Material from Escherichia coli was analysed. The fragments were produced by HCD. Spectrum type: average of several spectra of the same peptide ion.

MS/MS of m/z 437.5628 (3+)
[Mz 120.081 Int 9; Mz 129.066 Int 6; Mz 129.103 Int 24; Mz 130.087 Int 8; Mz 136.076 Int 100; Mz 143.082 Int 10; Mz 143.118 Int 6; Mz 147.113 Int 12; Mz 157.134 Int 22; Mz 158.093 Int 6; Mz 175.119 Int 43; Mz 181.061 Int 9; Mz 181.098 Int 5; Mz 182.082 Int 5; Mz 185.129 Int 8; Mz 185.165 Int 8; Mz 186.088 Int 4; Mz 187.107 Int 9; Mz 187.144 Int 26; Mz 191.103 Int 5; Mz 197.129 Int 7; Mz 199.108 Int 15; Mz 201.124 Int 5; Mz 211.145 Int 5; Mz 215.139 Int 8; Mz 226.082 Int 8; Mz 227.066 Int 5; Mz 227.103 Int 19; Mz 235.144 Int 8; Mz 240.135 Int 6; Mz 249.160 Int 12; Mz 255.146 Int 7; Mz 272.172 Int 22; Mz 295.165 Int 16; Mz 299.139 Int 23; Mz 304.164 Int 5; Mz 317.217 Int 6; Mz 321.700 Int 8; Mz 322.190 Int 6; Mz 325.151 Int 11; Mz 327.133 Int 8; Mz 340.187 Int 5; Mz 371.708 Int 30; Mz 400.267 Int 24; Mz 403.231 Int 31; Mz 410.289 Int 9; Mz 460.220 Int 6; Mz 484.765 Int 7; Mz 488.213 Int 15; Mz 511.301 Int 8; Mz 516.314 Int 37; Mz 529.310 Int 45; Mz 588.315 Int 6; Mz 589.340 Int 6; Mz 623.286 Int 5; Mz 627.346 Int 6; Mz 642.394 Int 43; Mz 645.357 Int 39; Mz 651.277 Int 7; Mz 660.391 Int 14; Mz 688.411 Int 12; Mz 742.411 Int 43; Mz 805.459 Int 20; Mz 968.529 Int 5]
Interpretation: QDVYYLEKPR
P(correct): 99%
Mods: none; Chemical formula: C60H91N15O18; Calculated monoisotopic mass: 1309.6667 Da; Bonds covered: 7 of 9; Stretches of unproven order: Q1-V3
Annotation: 136.08 immonium Y; 529.31 y4; 175.12 y1; 642.39 y5; 403.23 y6 2+; 400.27 y3; 299.14 internal YY-CO; 272.17 y2; 805.46 y6; 488.21 b4-H2O; 325.15 b3-H2O; 327.13 internal YY; 511.30 y4-H2O; 321.70 y5 2+; 226.08 b2-H2O; 484.77 y7 2+; 651.28 b5-H2O; 255.15 y2-NH3; 158.09 y1-NH3; 968.53 y7; 227.07 b2-NH3